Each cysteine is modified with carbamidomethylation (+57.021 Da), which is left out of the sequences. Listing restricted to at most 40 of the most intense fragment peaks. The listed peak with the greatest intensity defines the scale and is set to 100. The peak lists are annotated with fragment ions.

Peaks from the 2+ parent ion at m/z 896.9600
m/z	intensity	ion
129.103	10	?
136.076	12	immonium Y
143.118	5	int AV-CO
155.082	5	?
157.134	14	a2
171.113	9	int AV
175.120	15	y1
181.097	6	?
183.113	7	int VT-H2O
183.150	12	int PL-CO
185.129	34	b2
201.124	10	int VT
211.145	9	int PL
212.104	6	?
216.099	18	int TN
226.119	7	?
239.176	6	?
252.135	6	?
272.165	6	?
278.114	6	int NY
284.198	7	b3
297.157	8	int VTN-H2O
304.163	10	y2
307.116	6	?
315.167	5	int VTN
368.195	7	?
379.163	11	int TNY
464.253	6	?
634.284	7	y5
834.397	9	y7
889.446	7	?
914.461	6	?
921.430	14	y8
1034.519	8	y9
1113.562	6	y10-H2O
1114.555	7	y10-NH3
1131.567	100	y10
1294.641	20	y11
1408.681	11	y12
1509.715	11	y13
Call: IAVTNYPLSSLSNEER
Probability: 99%
PTMs: none
Formula: C77H125N21O28
Backbone bonds with an ion: 11 of 15
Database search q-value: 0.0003
Species: Nitrospira moscoviensis
Measured neutral mass: 1791.905 Da

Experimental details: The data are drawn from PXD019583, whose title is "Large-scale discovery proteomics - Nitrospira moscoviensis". The sample under study is from Nitrospira moscoviensis. Conditions of this sample: strain: M-1; genome: NZ_CP011801.1; material: cells; medium: NOB mineral salts medium with nitrite; setting: membrane bioreactor, steady state; extract: membrane protein fraction (DDM solubilised). Proteins were cut into peptides with trypsin. Note that the instrument was Q Exactive.